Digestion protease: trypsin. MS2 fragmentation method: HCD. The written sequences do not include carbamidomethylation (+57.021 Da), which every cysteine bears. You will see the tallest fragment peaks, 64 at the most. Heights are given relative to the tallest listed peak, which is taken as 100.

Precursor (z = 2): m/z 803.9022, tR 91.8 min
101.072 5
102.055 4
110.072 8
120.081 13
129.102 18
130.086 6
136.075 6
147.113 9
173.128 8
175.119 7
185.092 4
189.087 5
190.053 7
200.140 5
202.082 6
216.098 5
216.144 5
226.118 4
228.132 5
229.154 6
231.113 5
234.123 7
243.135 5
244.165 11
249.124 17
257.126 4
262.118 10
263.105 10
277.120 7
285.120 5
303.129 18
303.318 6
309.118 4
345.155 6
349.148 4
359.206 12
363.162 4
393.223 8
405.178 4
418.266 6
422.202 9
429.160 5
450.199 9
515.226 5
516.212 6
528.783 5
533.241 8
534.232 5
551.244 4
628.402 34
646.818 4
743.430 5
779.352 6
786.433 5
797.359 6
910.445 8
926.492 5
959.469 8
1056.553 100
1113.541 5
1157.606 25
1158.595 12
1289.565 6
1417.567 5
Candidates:
- TSNFTPSEDPLSAIK | confident
Modifications: none | Measured neutral mass: 1605.790 Da
Ion assignments: imm. E = 102.055, imm. F = 120.081, y1-H2O = 129.102, y1-NH3 = 130.086, y1 = 147.113, PS internal = 185.092, b2 = 189.087, SN internal = 202.082, FT-H2O internal = 231.113, NF-CO internal = 234.123, FT internal = 249.124, NF internal = 262.118, b3-H2O = 285.120, b3 = 303.129, SNF internal = 349.148, y4 = 418.266, a4 = 422.202, PSED internal = 429.160, b4 = 450.199, y10²⁺ = 528.783, b5 = 551.244, y6 = 628.402, y7 = 743.430, y10 = 1056.553, y11 = 1157.606